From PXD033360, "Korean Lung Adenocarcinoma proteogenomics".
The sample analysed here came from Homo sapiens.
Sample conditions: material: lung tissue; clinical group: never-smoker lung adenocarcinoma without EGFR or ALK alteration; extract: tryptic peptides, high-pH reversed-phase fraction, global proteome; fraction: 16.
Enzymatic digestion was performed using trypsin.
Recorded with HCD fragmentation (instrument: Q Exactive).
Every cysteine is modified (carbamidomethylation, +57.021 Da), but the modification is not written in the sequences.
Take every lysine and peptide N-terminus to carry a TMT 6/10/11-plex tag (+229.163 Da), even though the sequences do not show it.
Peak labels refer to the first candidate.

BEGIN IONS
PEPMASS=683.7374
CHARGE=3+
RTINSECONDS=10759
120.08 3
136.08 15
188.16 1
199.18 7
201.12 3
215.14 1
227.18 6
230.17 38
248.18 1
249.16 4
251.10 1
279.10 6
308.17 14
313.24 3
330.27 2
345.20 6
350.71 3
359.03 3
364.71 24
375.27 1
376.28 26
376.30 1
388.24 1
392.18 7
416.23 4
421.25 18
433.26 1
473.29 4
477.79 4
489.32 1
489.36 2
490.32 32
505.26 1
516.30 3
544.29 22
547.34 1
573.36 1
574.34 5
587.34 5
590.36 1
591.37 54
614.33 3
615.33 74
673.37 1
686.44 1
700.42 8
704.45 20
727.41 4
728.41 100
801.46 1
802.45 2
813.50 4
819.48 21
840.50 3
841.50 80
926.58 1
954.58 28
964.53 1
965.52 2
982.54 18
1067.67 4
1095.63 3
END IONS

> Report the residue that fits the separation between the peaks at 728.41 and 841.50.
The observed gap, 113.09, agrees with the residue mass of leucine or isoleucine (L/I), 113.08.

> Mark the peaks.
136.08 [imm(Y)], 199.18 [internal LL-CO], 215.14 [internal IT], 227.18 [internal LL], 230.17 [tag ion], 251.10 [internal YD-CO], 279.10 [internal YD], 345.20 [b1], 376.28 [y1], 388.24 [a2], 392.18 [internal LYD], 416.23 [b2], 473.29 [y2-NH3], 490.32 [y2], 505.26 [internal LLYD], 516.30 [a3], 544.29 [b3], 573.36 [y3-H2O], 574.34 [y3-NH3], 587.34 [a4], 591.37 [y3], 615.33 [b4], 686.44 [y4-H2O], 700.42 [a5], 704.45 [y4], 728.41 [b5], 801.46 [y5-H2O], 802.45 [y5-NH3], 813.50 [a6], 819.48 [y5], 841.50 [b6], 926.58 [a7], 954.58 [b7], 964.53 [y6-H2O], 965.52 [y6-NH3], 982.54 [y6], 1067.67 [b8], 1095.63 [y7]

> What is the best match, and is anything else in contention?
DAQALLLLYDITNK
Confidence: confident, 99%

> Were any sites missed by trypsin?
Missed sites: 0.

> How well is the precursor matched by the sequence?
From the calculated m/z, 683.7381, an error of -1.0 ppm follows.

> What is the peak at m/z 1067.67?
m/z 1067.67 is identified as b8, representing the first 8 residues (DAQALLLL), charge 1+.